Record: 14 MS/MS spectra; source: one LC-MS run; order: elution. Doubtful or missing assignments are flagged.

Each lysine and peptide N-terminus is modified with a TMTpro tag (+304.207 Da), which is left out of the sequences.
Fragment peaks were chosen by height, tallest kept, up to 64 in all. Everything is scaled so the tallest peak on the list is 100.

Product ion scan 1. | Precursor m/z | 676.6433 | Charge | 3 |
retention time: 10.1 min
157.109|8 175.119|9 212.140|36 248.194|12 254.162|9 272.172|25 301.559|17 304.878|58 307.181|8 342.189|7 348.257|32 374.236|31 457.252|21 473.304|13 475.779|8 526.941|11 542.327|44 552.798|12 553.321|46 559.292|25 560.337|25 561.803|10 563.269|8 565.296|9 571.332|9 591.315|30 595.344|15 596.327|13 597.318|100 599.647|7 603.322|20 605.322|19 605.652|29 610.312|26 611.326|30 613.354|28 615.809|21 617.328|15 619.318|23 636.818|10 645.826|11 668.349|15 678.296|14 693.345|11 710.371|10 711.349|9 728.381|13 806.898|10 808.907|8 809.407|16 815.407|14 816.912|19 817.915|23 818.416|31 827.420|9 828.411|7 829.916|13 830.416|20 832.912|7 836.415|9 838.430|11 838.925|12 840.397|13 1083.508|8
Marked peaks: 175.119 [y(1)+ +R], 272.172 [y(2)+ +P], 613.354 [y(5)+ +QGR], 307.181 [y(5)++], 728.381 [y(6)+ +D], 645.826 [y(11)++], 157.109 [y(1)-H2O+], 254.162 [y(2)-H2O+], 596.327 [y(5)-NH3+], 710.371 [y(6)-H2O+], 711.349 [y(6)-NH3+], 636.818 [y(11)-H2O++], 473.304 [b(2)-H3PO4+]
Candidates, best first:
#1 S[+79.9663]VS[+79.9663]PHRGDDQGRPR: 90%
Measured neutral mass: 2026.908 Da; Order not fixed by the main ion series: S1-S3, P4-D8, Q10-R12

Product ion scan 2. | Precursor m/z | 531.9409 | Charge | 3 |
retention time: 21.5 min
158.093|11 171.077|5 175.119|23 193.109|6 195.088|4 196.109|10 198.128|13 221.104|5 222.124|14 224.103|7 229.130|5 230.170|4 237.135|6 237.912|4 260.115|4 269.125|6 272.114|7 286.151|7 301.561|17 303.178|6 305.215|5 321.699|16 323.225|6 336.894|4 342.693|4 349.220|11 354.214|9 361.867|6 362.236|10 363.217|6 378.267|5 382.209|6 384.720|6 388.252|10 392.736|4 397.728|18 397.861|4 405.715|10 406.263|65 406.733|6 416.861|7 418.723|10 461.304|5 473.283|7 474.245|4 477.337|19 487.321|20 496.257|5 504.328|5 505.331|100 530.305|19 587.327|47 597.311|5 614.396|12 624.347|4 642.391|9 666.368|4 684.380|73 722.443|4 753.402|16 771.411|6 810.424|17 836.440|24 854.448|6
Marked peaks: 175.119 [y(1)+ +R], 303.178 [y(3)+ +GA], 473.283 [y(5)+ +GL], 530.305 [y(6)+ +G], 587.327 [y(7)+ +G], 684.380 [y(8)+ +P], 342.693 [y(8)++], 771.411 [y(9)+ +S], 406.263 [b(1)+ +T], 505.331 [b(2)+ +V], 642.391 [b(3)+ +H], 321.699 [b(3)++], 158.093 [y(1)-NH3+], 229.130 [y(2)-NH3+], 286.151 [y(3)-NH3+], 753.402 [y(9)-H2O+], 854.448 [y(10)-H3PO4+], 496.257 [y(11)-H3PO4++], 487.321 [b(2)-H2O+], 363.217 [b(4)-H3PO4++], 406.733 [b(5)-H3PO4++], 378.267 [a(1)+], 477.337 [a(2)+], 614.396 [a(3)+], 237.135 [internal VH], 269.125 [internal PGGG], 382.209 [internal PGGGL], 305.215 [tag ion]
Candidates, best first:
#1 TVHT[+79.9663]SPGGGLGAR: 75%
#2 TVHTS[+79.9663]PGGGLGAR: 20%
Same sequence; the site is what is uncertain.
Measured neutral mass: 1592.801 Da

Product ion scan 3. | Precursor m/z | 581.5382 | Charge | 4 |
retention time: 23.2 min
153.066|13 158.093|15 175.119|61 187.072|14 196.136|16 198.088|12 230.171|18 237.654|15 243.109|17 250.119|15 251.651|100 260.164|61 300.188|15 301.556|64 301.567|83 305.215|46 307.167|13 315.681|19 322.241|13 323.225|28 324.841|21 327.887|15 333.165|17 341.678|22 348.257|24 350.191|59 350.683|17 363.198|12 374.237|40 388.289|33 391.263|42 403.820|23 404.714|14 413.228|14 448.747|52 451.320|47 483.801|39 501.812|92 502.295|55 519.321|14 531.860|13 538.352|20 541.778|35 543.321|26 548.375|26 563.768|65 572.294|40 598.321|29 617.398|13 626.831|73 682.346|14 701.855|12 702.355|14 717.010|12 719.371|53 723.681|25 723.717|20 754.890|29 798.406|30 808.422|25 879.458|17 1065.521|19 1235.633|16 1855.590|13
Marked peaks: 175.119 [y(1)+ +R], 572.294 [y(4)+ +PHY], 413.228 [y(6)++ +PR], 448.747 [y(7)++ +A], 541.778 [y(9)++ +GE], 598.321 [y(10)++ +L], 626.831 [y(11)++ +G], 719.371 [y(13)++ +GQ], 754.890 [y(14)++ +A], 798.406 [y(15)++ +S], 717.010 [b(17)+++], 158.093 [y(1)-NH3+], 808.422 [y(6)-NH3+], 404.714 [y(6)-NH3++], 879.458 [y(7)-NH3+], 1065.521 [y(9)-NH3+], 1235.633 [y(11)-NH3+], 682.346 [y(12)-NH3++], 502.295 [b(2)-H3PO4+], 243.109 [internal GQG], 305.215 [tag ion]
Candidates, best first:
#1 S[+79.9663]QQSAGQGLGEAPRPHYR: 99%
Measured neutral mass: 2322.124 Da; Order not fixed by the main ion series: S1-Q3, G6-Q7, G10-E11, P13-R14, P15-Y17

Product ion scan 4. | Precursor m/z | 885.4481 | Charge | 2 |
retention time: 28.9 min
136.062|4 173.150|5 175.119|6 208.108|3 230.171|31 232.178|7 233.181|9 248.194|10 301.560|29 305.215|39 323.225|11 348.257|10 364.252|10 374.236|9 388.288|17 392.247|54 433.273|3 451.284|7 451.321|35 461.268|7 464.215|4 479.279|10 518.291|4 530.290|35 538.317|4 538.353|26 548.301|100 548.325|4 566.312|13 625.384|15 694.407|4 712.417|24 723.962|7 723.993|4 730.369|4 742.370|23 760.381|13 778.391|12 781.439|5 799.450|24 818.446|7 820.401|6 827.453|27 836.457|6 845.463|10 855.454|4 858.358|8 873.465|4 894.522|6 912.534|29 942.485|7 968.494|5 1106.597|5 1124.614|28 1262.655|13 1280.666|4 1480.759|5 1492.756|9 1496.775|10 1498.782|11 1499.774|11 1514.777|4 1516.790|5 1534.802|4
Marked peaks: 451.321 [y(1)+ +K], 538.353 [y(2)+ +S], 625.384 [y(3)+ +S], 712.417 [y(4)+ +S], 799.450 [y(5)+ +S], 912.534 [y(6)+ +L], 1124.614 [y(8)+ +PD], 392.247 [b(1)+ +S], 479.279 [b(2)+ +S], 858.358 [b(5)+ +S[+79.9663]PD], 694.407 [y(4)-H2O+], 781.439 [y(5)-H2O+], 894.522 [y(6)-H2O+], 1106.597 [y(8)-H2O+], 1280.666 [y(10)-H3PO4+], 461.268 [b(2)-H2O+], 548.301 [b(3)-H3PO4+], 760.381 [b(5)-H3PO4+], 873.465 [b(6)-H3PO4+], 364.252 [a(1)+], 451.284 [a(2)+], 836.457 [precursor-H3PO4++], 305.215 [tag ion]
Candidates, best first:
#1 SSS[+79.9663]PDLSSSSK: 99%
Measured neutral mass: 1768.882 Da; Order not fixed by the main ion series: P4-D5

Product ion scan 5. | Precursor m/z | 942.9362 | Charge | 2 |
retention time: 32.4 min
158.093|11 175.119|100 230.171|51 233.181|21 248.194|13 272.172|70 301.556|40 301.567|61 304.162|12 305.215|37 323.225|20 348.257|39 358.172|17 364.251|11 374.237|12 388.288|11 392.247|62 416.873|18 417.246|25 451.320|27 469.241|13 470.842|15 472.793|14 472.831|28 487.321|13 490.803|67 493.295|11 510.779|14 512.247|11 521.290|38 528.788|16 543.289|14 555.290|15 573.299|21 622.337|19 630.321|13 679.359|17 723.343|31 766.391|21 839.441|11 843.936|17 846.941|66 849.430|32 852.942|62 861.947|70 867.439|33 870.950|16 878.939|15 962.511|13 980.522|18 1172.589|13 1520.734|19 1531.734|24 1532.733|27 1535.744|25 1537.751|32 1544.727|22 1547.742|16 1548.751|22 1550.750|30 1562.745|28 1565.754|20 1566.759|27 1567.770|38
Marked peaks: 175.119 [y(1)+ +R], 304.162 [y(2)+ +E], 417.246 [y(3)+ +L], 392.247 [b(1)+ +S], 521.290 [b(2)+ +E], 622.337 [b(3)+ +T], 679.359 [b(4)+ +G], 766.391 [b(5)+ +S], 867.439 [b(6)+ +T], 980.522 [b(7)+ +I], 158.093 [y(1)-NH3+], 573.299 [y(5)-H3PO4+], 849.430 [b(6)-H2O+], 962.511 [b(7)-H2O+], 364.251 [a(1)+], 493.295 [a(2)+], 839.441 [a(6)+], 305.215 [tag ion]
Candidates, best first:
#1 SETGSTISM[+15.9949]SS[+79.9663]LER: 65%
#2 SETGSTISM[+15.9949]S[+79.9663]SLER: 30%
#3 SETGSTIS[+79.9663]M[+15.9949]SSLER: 5%
Same sequence; the site is what is uncertain.
Measured neutral mass: 1883.858 Da

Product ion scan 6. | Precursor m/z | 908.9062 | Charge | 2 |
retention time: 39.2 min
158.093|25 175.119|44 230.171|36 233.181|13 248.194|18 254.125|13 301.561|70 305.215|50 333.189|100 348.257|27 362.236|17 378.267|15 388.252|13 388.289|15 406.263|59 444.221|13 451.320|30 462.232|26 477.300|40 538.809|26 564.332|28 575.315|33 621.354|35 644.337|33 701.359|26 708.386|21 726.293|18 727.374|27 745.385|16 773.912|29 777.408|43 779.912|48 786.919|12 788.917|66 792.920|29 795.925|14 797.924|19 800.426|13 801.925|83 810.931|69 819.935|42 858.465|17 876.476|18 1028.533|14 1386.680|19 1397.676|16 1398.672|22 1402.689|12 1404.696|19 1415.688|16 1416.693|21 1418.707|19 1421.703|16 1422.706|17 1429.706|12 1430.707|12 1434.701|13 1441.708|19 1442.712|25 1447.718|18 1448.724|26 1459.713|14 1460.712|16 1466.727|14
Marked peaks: 175.119 [y(1)+ +R], 333.189 [y(3)+ +GT], 462.232 [y(4)+ +E], 575.315 [y(5)+ +L], 406.263 [b(1)+ +T], 477.300 [b(2)+ +A], 564.332 [b(3)+ +S], 621.354 [b(4)+ +G], 708.386 [b(5)+ +S], 158.093 [y(1)-NH3+], 444.221 [y(4)-H2O+], 644.337 [y(6)-H3PO4+], 745.385 [y(7)-H3PO4+], 777.408 [b(6)-H3PO4+], 876.476 [b(7)-H3PO4+], 378.267 [a(1)+], 305.215 [tag ion]
Candidates, best first:
#1 TASGSS[+79.9663]VTS[+79.9663]LEGTR: 90%
Measured neutral mass: 1815.798 Da; Order not fixed by the main ion series: S6-S9, G12-T13

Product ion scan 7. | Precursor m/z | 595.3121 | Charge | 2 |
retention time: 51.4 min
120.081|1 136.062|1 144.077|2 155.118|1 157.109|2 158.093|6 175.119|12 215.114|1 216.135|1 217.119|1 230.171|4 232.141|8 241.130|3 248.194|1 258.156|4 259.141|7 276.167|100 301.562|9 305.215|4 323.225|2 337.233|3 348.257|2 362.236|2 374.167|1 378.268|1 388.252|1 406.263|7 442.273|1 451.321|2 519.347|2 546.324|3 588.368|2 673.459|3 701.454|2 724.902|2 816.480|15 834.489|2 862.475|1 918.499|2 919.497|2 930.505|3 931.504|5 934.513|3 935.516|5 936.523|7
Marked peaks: 175.119 [y(1)+ +R], 276.167 [y(2)+ +T], 406.263 [b(1)+ +T], 519.347 [b(2)+ +L], 157.109 [y(1)-H2O+], 158.093 [y(1)-NH3+], 258.156 [y(2)-H2O+], 259.141 [y(2)-NH3+], 374.167 [y(3)-NH3+], 588.368 [b(3)-H3PO4+], 701.454 [b(4)-H3PO4+], 816.480 [b(5)-H3PO4+], 378.268 [a(1)+], 546.324 [precursor-H3PO4++], 305.215 [tag ion]
Candidates, best first:
#1 TLS[+79.9663]LDTR: 99%
Measured neutral mass: 1188.610 Da; Order not fixed by the main ion series: S3-D5

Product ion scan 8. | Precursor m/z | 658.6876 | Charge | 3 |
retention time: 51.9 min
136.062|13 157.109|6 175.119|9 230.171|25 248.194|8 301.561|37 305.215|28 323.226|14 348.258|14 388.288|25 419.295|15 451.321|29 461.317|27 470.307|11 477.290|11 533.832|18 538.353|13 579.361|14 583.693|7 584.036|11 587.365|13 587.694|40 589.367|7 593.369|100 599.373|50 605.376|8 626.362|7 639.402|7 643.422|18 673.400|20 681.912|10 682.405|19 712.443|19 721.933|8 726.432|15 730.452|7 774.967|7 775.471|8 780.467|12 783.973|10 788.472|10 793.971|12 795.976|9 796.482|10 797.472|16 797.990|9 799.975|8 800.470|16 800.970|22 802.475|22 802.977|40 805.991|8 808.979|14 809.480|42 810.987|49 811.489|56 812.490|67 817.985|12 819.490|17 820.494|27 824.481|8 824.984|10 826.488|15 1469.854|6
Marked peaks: 451.321 [y(1)+ +K], 538.353 [y(2)+ +S], 639.402 [y(3)+ +T], 726.432 [y(4)+ +S], 797.472 [y(5)+ +A], 477.290 [y(6)++ +R], 533.832 [y(7)++ +L], 461.317 [b(1)+ +R], 643.422 [b(3)-H3PO4+], 305.215 [tag ion]
Candidates, best first:
#1 RLS[+79.9663]S[+79.9663]LRASTSK: 85%
Measured neutral mass: 1973.041 Da; Order not fixed by the main ion series: L2-S4

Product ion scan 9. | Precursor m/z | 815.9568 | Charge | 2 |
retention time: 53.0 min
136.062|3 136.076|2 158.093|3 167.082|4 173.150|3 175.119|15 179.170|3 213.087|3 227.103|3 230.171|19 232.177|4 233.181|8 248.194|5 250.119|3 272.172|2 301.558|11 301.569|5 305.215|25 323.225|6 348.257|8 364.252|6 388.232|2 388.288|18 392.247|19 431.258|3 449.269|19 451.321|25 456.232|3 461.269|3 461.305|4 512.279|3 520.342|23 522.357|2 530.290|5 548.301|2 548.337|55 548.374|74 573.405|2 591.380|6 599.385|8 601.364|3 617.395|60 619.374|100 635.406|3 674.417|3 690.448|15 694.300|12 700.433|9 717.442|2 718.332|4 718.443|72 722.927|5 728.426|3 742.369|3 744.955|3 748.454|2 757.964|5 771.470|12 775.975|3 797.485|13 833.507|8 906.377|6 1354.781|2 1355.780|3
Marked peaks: 451.321 [y(1)+ +K], 548.374 [y(2)+ +P], 635.406 [y(3)+ +S], 392.247 [b(1)+ +S], 449.269 [b(2)+ +G], 548.337 [b(3)+ +V], 619.374 [b(4)+ +A], 718.443 [b(5)+ +V], 617.395 [y(3)-H2O+], 431.258 [b(2)-H2O+], 601.364 [b(4)-H2O+], 700.433 [b(5)-H2O+], 797.485 [b(6)-H2O+], 364.252 [a(1)+], 520.342 [a(3)+], 591.380 [a(4)+], 690.448 [a(5)+], 305.215 [tag ion]
Candidates, best first:
#1 SGVAVPT[+79.9663]SPK: 55%
#2 SGVAVPTS[+79.9663]PK: 45%
Same sequence; the site is what is uncertain.
Measured neutral mass: 1629.899 Da

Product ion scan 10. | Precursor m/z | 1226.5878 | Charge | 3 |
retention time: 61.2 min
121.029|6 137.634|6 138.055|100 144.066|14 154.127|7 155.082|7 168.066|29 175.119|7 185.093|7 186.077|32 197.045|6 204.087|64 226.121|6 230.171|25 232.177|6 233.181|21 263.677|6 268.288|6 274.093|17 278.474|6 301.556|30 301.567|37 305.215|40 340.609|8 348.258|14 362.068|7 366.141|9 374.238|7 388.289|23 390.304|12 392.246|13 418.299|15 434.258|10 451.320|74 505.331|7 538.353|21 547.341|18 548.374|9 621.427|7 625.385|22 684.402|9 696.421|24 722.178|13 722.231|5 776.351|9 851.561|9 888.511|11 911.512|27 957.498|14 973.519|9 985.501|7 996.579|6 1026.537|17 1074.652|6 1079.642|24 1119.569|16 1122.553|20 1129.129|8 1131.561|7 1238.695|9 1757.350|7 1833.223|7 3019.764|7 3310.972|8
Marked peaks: 451.320 [y(1)+ +K], 538.353 [y(2)+ +S], 625.385 [y(3)+ +S], 696.421 [y(4)+ +A], 911.512 [y(6)+ +SQ], 1026.537 [y(7)+ +D], 1238.695 [y(9)+ +VI], 418.299 [b(1)+ +L], 547.341 [b(2)+ +E], 684.402 [b(3)+ +H], 390.304 [a(1)+], 305.215 [tag ion]
Candidates, best first:
#1 LEHS[+79.9663]KES[+79.9663]QESADQSDVIDSQASSK: 25%
#2 LEHS[+79.9663]KESQES[+79.9663]ADQSDVIDSQASSK: 15%
#3 LEHSKES[+79.9663]QES[+79.9663]ADQSDVIDSQASSK: 15%
#4 LEHSKESQES[+79.9663]ADQS[+79.9663]DVIDSQASSK: 15%
Same sequence; the site is what is uncertain.
Measured neutral mass: 3676.742 Da

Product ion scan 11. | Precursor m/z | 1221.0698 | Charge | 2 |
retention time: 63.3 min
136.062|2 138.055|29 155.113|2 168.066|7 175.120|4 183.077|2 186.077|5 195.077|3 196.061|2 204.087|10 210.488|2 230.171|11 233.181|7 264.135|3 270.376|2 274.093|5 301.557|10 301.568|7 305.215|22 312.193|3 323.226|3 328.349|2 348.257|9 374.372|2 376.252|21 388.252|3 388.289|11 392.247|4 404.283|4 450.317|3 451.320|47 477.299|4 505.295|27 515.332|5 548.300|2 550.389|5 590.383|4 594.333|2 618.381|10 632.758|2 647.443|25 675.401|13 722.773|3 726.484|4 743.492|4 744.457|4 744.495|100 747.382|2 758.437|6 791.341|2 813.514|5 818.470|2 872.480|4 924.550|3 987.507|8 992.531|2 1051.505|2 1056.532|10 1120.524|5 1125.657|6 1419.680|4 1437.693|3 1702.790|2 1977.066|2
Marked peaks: 451.320 [y(1)+ +K], 550.389 [y(2)+ +V], 647.443 [y(3)+ +P], 744.495 [y(4)+ +P], 376.252 [b(1)+ +A], 505.295 [b(2)+ +E], 618.381 [b(3)+ +L], 675.401 [b(4)+ +G], 1051.505 [b(7)+ +M[+15.9949]ND], 726.484 [y(4)-H2O+], 813.514 [y(5)-H3PO4+], 1125.657 [y(8)-H3PO4+], 758.437 [b(5)-CH4SO+], 872.480 [b(6)-CH4SO+], 987.507 [b(7)-CH4SO+], 1120.524 [b(8)-H3PO4+], 348.257 [a(1)+], 477.299 [a(2)+], 590.383 [a(3)+], 305.215 [tag ion]
Candidates, best first:
#1 AELGM[+15.9949]NDS[+79.9663]PSQS[+79.9663]PPVK: 95%
Measured neutral mass: 2440.125 Da; Order not fixed by the main ion series: M5-D7, S8-S12

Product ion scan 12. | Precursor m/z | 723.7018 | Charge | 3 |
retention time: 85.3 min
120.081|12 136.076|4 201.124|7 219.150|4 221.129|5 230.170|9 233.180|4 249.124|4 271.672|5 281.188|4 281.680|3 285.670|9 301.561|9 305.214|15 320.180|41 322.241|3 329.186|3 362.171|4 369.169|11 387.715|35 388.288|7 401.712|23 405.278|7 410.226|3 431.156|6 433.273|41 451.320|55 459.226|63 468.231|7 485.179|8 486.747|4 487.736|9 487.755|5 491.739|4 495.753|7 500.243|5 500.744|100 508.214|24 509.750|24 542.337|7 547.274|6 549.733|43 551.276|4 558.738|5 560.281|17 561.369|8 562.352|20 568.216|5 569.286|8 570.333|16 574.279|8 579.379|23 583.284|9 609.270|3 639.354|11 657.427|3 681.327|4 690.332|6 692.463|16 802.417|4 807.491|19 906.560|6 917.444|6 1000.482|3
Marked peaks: 451.320 [y(1)+ +K], 579.379 [y(2)+ +Q], 692.463 [y(3)+ +L], 807.491 [y(4)+ +D], 906.560 [y(5)+ +V], 433.273 [b(1)+ +Q], 570.333 [b(2)+ +H], 285.670 [b(2)++], 369.169 [b(3)++ +S[+79.9663]], 508.214 [b(5)++ +YD], 558.738 [b(6)++ +T], 561.369 [y(2)-H2O+], 562.352 [y(2)-NH3+], 281.680 [y(2)-NH3++], 639.354 [b(3)-H3PO4+], 320.180 [b(3)-H3PO4++], 802.417 [b(4)-H3PO4+], 401.712 [b(4)-H3PO4++], 917.444 [b(5)-H3PO4+], 459.226 [b(5)-H3PO4++], 509.750 [b(6)-H3PO4++], 549.733 [b(6)-H2O++], 583.284 [b(7)-H3PO4++], 690.332 [b(9)-H3PO4++], 405.278 [a(1)+], 542.337 [a(2)+], 221.129 [internal TF-CO], 249.124 [internal TF], 362.171 [internal FVD], 120.081 [imm F], 136.076 [imm Y], 305.214 [tag ion]
Candidates, best first:
#1 QHS[+79.9663]YDTFVDLQK: 99%
Measured neutral mass: 2168.084 Da; Order not fixed by the main ion series: Y4-D5

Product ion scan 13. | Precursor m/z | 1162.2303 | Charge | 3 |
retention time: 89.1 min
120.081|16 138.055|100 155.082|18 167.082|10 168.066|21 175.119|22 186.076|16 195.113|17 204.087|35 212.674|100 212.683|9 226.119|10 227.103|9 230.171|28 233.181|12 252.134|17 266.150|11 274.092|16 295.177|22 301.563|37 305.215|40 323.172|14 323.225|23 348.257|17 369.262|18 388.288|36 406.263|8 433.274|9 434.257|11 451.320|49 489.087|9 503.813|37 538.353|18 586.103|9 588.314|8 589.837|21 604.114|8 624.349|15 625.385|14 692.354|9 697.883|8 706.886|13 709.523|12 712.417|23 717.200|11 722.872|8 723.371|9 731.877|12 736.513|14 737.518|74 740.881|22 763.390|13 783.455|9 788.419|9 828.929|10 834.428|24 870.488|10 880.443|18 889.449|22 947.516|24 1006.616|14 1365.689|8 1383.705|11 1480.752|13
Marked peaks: 451.320 [y(1)+ +K], 538.353 [y(2)+ +S], 625.385 [y(3)+ +S], 712.417 [y(4)+ +S], 783.455 [y(5)+ +A], 870.488 [y(6)+ +S], 1383.705 [y(12)+], 692.354 [y(12)++], 1480.752 [y(13)+ +P], 740.881 [y(13)++], 737.518 [b(1)+ +K], 369.262 [b(1)++], 1006.616 [b(4)+ +PGD], 503.813 [b(4)++], 589.837 [b(6)++ +GD], 1365.689 [y(12)-H2O+], 731.877 [y(13)-H2O++], 624.349 [b(7)-H3PO4++], 697.883 [b(8)-H3PO4++], 880.443 [b(11)-H3PO4++], 709.523 [a(1)+], 252.134 [internal PPG], 120.081 [imm F], 305.215 [tag ion]
Candidates, best first:
#1 KPGDGDS[+79.9663]FYSDFPPGGSTNSASSSK: 75%
#2 KPGDGDSFYS[+79.9663]DFPPGGSTNSASSSK: 20%
Same sequence; the site is what is uncertain.
Measured neutral mass: 3483.669 Da

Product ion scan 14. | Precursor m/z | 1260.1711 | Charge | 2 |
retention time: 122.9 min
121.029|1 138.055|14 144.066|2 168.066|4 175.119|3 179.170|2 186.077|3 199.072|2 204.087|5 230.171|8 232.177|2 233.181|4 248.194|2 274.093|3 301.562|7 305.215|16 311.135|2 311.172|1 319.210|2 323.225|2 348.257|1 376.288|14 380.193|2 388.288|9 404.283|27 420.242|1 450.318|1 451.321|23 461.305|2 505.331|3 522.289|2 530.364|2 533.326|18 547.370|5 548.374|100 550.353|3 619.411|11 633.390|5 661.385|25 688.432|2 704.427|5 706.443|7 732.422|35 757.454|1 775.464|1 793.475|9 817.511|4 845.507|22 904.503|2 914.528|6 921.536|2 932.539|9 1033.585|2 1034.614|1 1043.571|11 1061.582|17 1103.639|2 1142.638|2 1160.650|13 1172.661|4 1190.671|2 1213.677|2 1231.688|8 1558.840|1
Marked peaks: 451.321 [y(1)+ +K], 548.374 [y(2)+ +P], 619.411 [y(3)+ +A], 706.443 [y(4)+ +S], 793.475 [y(5)+ +S], 921.536 [y(6)+ +Q], 1034.614 [y(7)+ +L], 404.283 [b(1)+ +V], 533.326 [b(2)+ +E], 661.385 [b(3)+ +Q], 732.422 [b(4)+ +A], 845.507 [b(5)+ +L], 932.539 [b(6)+ +S], 1061.582 [b(7)+ +E], 1160.650 [b(8)+ +V], 1231.688 [b(9)+ +A], 530.364 [y(2)-H2O+], 688.432 [y(4)-H2O+], 775.464 [y(5)-H2O+], 904.503 [y(6)-NH3+], 1103.639 [y(8)-H3PO4+], 1190.671 [y(9)-H3PO4+], 914.528 [b(6)-H2O+], 1043.571 [b(7)-H2O+], 1142.638 [b(8)-H2O+], 1213.677 [b(9)-H2O+], 376.288 [a(1)+], 505.331 [a(2)+], 633.390 [a(3)+], 704.427 [a(4)+], 817.511 [a(5)+], 1033.585 [a(7)+], 305.215 [tag ion]
Candidates, best first:
#1 VEQALSEVASS[+79.9663]LQSSAPK: 70%
#2 VEQALSEVAS[+79.9663]SLQSSAPK: 25%
Same sequence; the site is what is uncertain.
Measured neutral mass: 2518.328 Da

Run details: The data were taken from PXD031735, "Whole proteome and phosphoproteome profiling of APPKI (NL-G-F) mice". Derived from Mus musculus. The sample: material: brain. Enzyme: trypsin. Instrument: Q Exactive HF, HCD.